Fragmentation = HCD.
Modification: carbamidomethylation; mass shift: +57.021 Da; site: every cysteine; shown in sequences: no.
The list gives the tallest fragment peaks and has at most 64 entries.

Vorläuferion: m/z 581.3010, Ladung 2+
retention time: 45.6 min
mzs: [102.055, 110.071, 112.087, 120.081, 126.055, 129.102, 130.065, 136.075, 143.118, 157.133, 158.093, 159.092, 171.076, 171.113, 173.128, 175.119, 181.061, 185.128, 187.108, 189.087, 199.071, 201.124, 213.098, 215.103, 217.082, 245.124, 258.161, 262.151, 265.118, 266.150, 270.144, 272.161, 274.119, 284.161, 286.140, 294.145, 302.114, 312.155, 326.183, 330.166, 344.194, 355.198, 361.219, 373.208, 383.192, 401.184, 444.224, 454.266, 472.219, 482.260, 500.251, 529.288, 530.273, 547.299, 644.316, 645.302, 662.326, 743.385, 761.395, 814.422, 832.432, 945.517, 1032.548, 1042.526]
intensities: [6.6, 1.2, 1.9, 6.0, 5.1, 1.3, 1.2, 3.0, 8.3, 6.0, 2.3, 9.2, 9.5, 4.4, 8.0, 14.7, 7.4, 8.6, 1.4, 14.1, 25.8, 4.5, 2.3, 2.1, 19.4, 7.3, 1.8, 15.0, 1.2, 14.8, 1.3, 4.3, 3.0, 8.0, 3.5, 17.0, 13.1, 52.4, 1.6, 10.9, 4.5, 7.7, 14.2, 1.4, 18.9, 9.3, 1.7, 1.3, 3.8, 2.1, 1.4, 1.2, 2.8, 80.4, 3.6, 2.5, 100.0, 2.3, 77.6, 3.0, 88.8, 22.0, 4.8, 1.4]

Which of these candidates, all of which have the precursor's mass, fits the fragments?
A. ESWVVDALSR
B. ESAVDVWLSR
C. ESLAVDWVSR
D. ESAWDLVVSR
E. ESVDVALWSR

(C)
How many b and y ions does each candidate match? 5 for A, 5 for B, 11 for C, 6 for D and 5 for E.

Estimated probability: 99%
Peak identities: 102.055 a1; 112.087 imm. R-NH3; 143.118 int AV-CO; 157.133 int LA-CO; 158.093 y1-NH3; 159.092 imm. W; 171.113 int AV; 173.128 int SL-CO; 175.119 y1; 185.128 int LA; 187.108 int VS; 189.087 a2; 199.071 b2-H2O; 201.124 int SL; 215.103 int VD; 217.082 b2; 245.124 y2-NH3; 262.151 y2; 272.161 int SLA; 274.119 int DW-CO; 286.140 int AVD; 302.114 int DW; 312.155 b3-H2O; 330.166 b3; 344.194 y3-NH3; 361.219 y3; 383.192 b4-H2O; 401.184 int VDW; 472.219 int AVDW; 482.260 b5-H2O; 500.251 int VDWV; 529.288 y4-H2O; 530.273 y4-NH3; 547.299 y4; 644.316 y5-H2O; 645.302 y5-NH3; 662.326 y5; 743.385 y6-H2O; 761.395 y6; 814.422 y7-H2O; 832.432 y7; 945.517 y8; 1032.548 y9